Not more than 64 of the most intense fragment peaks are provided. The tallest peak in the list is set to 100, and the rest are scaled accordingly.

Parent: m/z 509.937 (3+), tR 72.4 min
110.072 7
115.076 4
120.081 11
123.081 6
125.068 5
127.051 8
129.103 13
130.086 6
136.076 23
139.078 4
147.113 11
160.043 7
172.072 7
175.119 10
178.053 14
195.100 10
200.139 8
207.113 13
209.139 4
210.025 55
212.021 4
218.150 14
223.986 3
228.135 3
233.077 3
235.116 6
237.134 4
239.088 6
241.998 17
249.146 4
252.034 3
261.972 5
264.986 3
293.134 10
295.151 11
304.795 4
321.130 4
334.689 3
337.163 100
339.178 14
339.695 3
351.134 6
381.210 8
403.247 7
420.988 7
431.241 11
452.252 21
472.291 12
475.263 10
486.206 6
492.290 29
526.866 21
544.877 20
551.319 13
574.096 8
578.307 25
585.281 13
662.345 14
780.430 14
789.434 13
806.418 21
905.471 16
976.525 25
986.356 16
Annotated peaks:
110.072	H immonium
120.081	F immonium
129.103	y1-H2O
130.086	y1-NH3
136.076	Y immonium
147.113	y1
172.072	b2
200.139	y2-H2O
218.150	y2
381.210	y3
452.252	y4
486.206	b5-NH3
551.319	y5
585.281	b6-NH3
662.345	y6-H2O
Candidates, best first:
* GNPPHVFVEVAYAK - 0.90
Modified residues: none; Monoisotopic mass: 1526.7882 Da; Bonds covered: 6 of 13; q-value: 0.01; Protein match: Uncharacterized protein (CHLRE_18g749397v5, A0A2K3CNJ8); Species: Chlamydomonas reinhardtii; Measured neutral mass: 1526.789 Da

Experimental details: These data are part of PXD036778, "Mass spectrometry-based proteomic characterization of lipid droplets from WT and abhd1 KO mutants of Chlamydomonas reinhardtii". Source species: Chlamydomonas reinhardtii. Sample details: material: isolated lipid droplets; treatment: nitrogen starvation; genotype: abhd1-2 knockout. Digestion of the proteins employed trypsin. The measurements were made on Q Exactive HF.